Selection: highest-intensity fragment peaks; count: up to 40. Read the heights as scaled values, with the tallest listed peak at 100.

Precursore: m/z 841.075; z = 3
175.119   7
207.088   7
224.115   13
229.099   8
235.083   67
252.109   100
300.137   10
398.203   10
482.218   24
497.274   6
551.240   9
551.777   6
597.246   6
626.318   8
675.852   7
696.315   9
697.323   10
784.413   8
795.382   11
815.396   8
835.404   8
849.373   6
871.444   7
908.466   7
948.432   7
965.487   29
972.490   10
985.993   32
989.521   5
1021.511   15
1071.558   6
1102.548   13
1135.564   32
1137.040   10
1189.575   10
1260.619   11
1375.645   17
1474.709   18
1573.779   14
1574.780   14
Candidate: NHPMAPSNVVVDASHGLVVDFC(+57.02)R [99%]
Explained intensity: 86%; Bonds covered: 17 of 22; Protein's organism: Frankia alni; Precursor neutral mass: 2520.203 Da
Interpreted peaks:
175.119	y1
482.218	y3
597.246	y4
696.315	y5
795.382	y6
908.466	y7
965.487	y8
1102.548	y9
551.777	y9++
1189.575	y10
1260.619	y11
1375.645	y12
1474.709	y13
1573.779	y14
985.993	y18++
1021.511	y19++
1135.564	y21++
252.109	b2
551.240	b5
849.373	b8
948.432	b9
235.083	b2-NH3
224.115	a2
835.404	precursor-NH3+++
229.099	int PM
300.137	int PMA
398.203	int PSNV
497.274	int PSNVV
1574.780	y14 isotope

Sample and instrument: The origin of the sample is Frankia alni ACN14a. Proteins briefly run into SDS-PAGE, excised as a single band, trypsin-digested; peptides analysed by nanoLC-MS/MS on a Q Exactive HF. Recorded for this sample: strain: ACN14a. Digestion: trypsin.